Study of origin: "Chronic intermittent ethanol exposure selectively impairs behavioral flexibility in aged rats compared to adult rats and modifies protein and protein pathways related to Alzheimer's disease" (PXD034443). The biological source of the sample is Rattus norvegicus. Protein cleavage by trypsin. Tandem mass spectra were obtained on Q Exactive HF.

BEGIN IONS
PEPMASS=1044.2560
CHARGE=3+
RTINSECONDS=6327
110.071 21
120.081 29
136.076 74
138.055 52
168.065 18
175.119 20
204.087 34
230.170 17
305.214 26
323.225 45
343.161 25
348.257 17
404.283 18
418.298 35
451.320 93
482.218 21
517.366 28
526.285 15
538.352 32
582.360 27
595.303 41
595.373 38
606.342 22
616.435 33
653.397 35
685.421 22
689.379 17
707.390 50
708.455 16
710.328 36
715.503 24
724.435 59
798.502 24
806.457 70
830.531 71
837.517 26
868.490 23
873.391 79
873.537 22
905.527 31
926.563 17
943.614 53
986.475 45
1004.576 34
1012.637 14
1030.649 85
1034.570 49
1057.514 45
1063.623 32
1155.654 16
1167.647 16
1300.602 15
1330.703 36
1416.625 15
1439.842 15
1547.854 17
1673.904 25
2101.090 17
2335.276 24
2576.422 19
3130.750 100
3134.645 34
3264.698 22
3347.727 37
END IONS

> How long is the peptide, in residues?
Length: 21 residues.

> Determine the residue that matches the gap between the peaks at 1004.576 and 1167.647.
The separation is 163.071, consistent with tyrosine (Y) at residue mass 163.063.

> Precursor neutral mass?
It comes to 3129.746 Da, via (m/z − 1.00728) × 3.

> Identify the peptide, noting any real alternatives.
[+304.2071]-IIIDNMYYPVTLDVLHQIFSK[+304.2071]
Confidence: very high

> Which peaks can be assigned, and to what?
| m/z | ion |
|---|---|
| 451.320 | y1 |
| 538.352 | y2 |
| 685.421 | y3 |
| 798.502 | y4 |
| 926.563 | y5 |
| 1063.623 | y6 |
| 418.298 | b1 |
| 873.537 | b5 |
| 1004.576 | b6 |
| 1167.647 | b7 |
| 1330.703 | b8 |
| 3130.750 | precursor |
| 343.161 | internal IDN |
| 526.285 | internal PVTLD |
| 110.071 | imm(H) |
| 120.081 | imm(F) |
| 136.076 | imm(Y) |
| 305.214 | intact tag |
Likely also present: [+304.2071]-LVVVDISPAGTTPGSYLGNFIAAMK[+304.2071], 3+, precursor 1043.92. Ions: b2 517.366, y2 582.360, b3 616.435, y3 653.397, b4 715.503, y4 724.435, b5 830.531, y5 837.517, b6 943.614, b7 1030.649, y8 1155.654